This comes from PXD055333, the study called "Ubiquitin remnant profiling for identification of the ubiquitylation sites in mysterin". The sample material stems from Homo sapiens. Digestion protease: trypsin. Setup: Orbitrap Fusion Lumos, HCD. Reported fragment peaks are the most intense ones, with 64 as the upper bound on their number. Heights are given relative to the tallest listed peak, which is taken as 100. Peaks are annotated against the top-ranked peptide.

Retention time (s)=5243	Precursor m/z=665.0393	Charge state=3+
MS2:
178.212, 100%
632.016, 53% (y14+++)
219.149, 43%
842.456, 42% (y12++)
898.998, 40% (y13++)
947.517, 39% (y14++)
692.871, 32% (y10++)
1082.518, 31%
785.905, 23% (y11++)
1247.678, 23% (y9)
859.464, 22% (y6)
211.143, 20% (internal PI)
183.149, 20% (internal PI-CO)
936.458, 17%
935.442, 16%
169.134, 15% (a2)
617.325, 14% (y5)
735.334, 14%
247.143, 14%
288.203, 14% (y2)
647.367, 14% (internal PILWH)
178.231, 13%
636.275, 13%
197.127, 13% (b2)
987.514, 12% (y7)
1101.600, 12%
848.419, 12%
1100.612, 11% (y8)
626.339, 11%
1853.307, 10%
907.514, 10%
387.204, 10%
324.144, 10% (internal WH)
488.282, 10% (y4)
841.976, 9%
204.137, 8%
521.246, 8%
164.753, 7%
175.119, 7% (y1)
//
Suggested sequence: VPILWHFLQK(gg)EAELR
Confidence in the match: 99%
Other contenders: nothing close
Modified residues: a diglycine remnant of ubiquitin on K10
Formula: C94H145N25O23
Monoisotopic mass: 1992.0945 Da
Mass error: +0.8 ppm
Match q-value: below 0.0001
Taxon: Homo sapiens
Precursor neutral mass: 1992.096 Da
Residues the ladder does not order: A12-E13